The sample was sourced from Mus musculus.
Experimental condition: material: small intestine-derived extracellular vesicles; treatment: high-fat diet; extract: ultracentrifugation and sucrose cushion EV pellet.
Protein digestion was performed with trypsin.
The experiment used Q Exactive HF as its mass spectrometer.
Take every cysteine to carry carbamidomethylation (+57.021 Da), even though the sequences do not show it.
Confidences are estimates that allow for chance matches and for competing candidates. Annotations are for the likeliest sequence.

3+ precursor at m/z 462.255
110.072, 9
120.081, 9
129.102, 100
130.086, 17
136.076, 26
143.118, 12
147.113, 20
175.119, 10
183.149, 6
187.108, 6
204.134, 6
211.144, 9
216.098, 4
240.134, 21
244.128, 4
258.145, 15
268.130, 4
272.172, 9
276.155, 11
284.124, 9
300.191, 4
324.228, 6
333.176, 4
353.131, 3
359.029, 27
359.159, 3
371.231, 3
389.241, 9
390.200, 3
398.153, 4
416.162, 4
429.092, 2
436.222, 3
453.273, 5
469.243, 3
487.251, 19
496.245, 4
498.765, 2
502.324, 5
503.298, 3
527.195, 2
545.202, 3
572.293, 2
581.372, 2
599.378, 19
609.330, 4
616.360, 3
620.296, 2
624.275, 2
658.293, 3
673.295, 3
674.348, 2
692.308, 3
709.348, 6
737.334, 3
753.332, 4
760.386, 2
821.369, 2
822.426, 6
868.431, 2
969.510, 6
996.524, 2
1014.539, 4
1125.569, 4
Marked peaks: y1-H2O 129.102, y1 147.113, y1-NH3 130.086, y2-NH3 244.128, y9 1014.539, y10-H2O 1125.569, b3 371.231, y10 2+ 572.293, y9-H2O 996.524, y9-H2O 2+ 498.765, b6 760.386
First choice: KIEEM[+15.9949]LPLGPNK, 65%; alternatively VQLEHLEFLEK, 5%
Measured neutral mass: 1383.743 Da